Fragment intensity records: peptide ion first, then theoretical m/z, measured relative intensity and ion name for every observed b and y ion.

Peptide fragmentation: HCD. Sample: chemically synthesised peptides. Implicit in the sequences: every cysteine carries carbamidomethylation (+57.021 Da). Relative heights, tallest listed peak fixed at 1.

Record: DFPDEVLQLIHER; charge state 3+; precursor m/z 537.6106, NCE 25
674.8646:1.000 [y11++]
263.1026:0.110 [b2]
626.3383:0.110 [y10++]
441.2205:0.050 [y3]
568.8248:0.050 [y9++]
795.4471:0.040 [y6]
554.3045:0.030 [y4]
667.3886:0.030 [y5]
908.5312:0.030 [y7]
504.3035:0.020 [y8++]
175.1190:0.010 [y1]
304.1616:0.010 [y2]
454.7693:0.010 [y7++]

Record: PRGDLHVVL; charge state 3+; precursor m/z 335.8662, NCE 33
539.2936:1.000 [b5]
338.6799:0.620 [b6++]
426.2096:0.570 [b4]
676.3525:0.390 [b6]
132.1019:0.190 [y1]
388.2141:0.040 [b7++]
213.6084:0.030 [b4++]
254.1611:0.030 [b2]
231.1703:0.020 [y2]

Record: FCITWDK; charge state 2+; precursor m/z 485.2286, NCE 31
662.3508:1.000 [y5]
822.3815:0.650 [y6]
549.2667:0.620 [y4]
308.1064:0.520 [b2]
448.2191:0.360 [y3]
262.1397:0.280 [y2]
147.1128:0.190 [y1]
411.6944:0.070 [y6++]
421.1904:0.020 [b3]
522.2381:0.020 [b4]

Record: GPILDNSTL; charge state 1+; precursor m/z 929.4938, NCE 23
662.3356:1.000 [y6]
697.3515:0.780 [b7]
798.3992:0.710 [b8]
496.2766:0.660 [b5]
610.3195:0.470 [b6]
268.1656:0.300 [b3]
549.2515:0.280 [y5]
381.2496:0.270 [b4]
434.2245:0.060 [y4]
775.4196:0.050 [y7]
155.0815:0.040 [b2]
233.1496:0.030 [y2]
320.1816:0.030 [y3]

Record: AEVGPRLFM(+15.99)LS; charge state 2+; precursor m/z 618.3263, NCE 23
509.2629:1.000 [b9++]
565.8050:0.600 [b10++]
1017.5186:0.470 [b9]
201.0870:0.380 [b2]
518.2864:0.360 [y9++]
219.1339:0.320 [y2]
936.4971:0.310 [y8]
300.1554:0.170 [b3]
1035.5656:0.170 [y9]
879.4757:0.150 [y7]
870.4832:0.130 [b8]
366.1693:0.120 [y3]
357.1768:0.090 [b4]
723.4148:0.080 [b7]
106.0499:0.050 [y1]
513.2377:0.050 [y4]
610.3307:0.040 [b6]
1130.6027:0.030 [b10]
435.7452:0.020 [b8++]
468.7522:0.020 [y8++]
582.8077:0.020 [y10++]

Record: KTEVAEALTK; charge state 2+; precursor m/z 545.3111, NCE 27
961.5201:1.000 [y9]
860.4724:0.530 [y8]
632.3614:0.250 [y6]
943.5095:0.250 [b9]
731.4298:0.240 [y7]
248.1605:0.210 [y2]
842.4618:0.180 [b8]
147.1128:0.160 [y1]
230.1499:0.160 [b2]
432.2816:0.140 [y4]
729.3777:0.080 [b7]
361.2445:0.070 [y3]
458.2609:0.070 [b4]
658.3406:0.070 [b6]
561.3243:0.060 [y5]
359.1925:0.050 [b3]
472.2584:0.040 [b9++]
529.2980:0.030 [b5]
481.2637:0.020 [y9++]

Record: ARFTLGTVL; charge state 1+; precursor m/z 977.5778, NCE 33
228.1455:1.000 [b2]
846.4832:0.778 [b8]
476.2616:0.389 [b4]
747.4148:0.333 [b7]
375.2139:0.278 [b3]
646.3671:0.278 [b6]
589.3456:0.222 [b5]
231.1703:0.167 [y2]
603.3712:0.167 [y6]